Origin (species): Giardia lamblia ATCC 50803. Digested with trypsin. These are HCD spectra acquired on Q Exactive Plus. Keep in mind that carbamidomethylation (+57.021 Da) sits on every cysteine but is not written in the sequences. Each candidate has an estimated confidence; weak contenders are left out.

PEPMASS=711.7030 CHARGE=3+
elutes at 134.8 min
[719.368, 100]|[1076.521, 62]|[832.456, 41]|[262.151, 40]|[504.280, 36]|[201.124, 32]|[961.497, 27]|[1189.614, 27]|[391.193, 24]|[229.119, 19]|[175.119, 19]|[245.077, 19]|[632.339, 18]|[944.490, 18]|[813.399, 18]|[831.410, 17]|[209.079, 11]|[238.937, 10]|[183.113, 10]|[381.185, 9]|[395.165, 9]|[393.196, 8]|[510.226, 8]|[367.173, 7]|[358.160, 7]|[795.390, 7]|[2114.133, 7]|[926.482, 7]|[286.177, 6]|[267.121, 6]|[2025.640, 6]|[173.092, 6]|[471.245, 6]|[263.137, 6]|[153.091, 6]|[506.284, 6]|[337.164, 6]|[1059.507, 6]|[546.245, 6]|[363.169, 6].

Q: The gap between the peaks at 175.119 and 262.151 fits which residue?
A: The gap comes to 87.032. The residue that fits is serine (S), residue mass 87.032.

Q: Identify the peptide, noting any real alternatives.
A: EVSTEITALIDELSQLESR
Reliability: 99%
Not ruled out: none in contention

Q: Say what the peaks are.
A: 175.119 -> y(1); 262.151 -> y(2); 391.193 -> y(3); 504.280 -> y(4); 632.339 -> y(5); 719.368 -> y(6); 832.456 -> y(7); 961.497 -> y(8); 1076.521 -> y(9); 1189.614 -> y(10); 229.119 -> b(2); 546.245 -> b(5); 831.410 -> b(8); 944.490 -> b(9); 1059.507 -> y(9)-17; 813.399 -> b(8)-18; 926.482 -> b(9)-18; 201.124 -> a(2); 173.092 -> internal TA; 245.077 -> internal DE; 286.177 -> internal ITA; 358.160 -> internal IDE; 471.245 -> internal LIDE

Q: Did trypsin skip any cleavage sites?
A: Zero missed sites.

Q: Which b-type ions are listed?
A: b2, b5, b8 and b9.

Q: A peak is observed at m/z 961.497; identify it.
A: Peak m/z 961.497 -> y(8): the last 8 residues (ELSQLESR), charge 1+.

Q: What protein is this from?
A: Coiled-coil protein (GL50803_0095653, A8BXQ9, Giardia intestinalis), residues 41 to 59.